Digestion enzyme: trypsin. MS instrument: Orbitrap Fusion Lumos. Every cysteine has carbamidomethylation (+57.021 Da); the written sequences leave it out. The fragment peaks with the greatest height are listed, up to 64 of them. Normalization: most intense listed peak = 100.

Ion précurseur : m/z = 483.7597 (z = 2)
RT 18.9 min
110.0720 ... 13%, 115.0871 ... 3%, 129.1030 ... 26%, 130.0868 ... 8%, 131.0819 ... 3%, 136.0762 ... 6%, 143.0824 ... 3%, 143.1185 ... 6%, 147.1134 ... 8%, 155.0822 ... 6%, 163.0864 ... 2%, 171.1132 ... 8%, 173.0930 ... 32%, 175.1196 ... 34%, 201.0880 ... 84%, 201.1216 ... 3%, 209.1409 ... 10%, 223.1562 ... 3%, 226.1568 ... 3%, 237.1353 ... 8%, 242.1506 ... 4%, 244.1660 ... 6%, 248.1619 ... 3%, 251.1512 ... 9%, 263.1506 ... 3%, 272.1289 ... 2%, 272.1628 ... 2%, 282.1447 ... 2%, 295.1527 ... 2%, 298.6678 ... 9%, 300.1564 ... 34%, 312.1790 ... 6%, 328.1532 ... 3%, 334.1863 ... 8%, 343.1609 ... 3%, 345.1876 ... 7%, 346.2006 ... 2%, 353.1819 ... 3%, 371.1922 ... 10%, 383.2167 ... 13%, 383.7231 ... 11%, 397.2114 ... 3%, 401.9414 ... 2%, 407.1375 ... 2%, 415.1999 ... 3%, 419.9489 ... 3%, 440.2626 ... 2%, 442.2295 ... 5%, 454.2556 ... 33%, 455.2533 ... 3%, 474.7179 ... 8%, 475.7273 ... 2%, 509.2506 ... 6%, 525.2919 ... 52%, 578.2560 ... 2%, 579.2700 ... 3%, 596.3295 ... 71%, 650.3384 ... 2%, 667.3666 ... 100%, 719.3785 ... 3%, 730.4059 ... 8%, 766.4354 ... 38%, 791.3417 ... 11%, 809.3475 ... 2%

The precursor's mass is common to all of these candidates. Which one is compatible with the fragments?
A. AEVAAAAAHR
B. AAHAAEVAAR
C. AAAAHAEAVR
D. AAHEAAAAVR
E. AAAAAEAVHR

Best fit: A

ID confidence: firm, 99%
Fragment annotation:
  110.0720 imm. H
  115.0871 AA-28 internal
  143.0824 AA internal
  143.1185 VA-28 internal
  171.1132 VA internal
  173.0930 a2
  175.1196 y1
  201.0880 b2
  242.1506 VAA internal
  263.1506 y5^2+
  272.1628 a3
  282.1447 b3-18
  295.1527 y2-17
  298.6678 y6^2+
  300.1564 b3
  312.1790 y2
  334.1863 y7^2+
  353.1819 b4-18
  371.1922 b4
  383.2167 y3
  383.7231 y8^2+
  442.2295 b5
  454.2556 y4
  525.2919 y5
  596.3295 y6
  650.3384 y7-17
  667.3666 y7
  766.4354 y8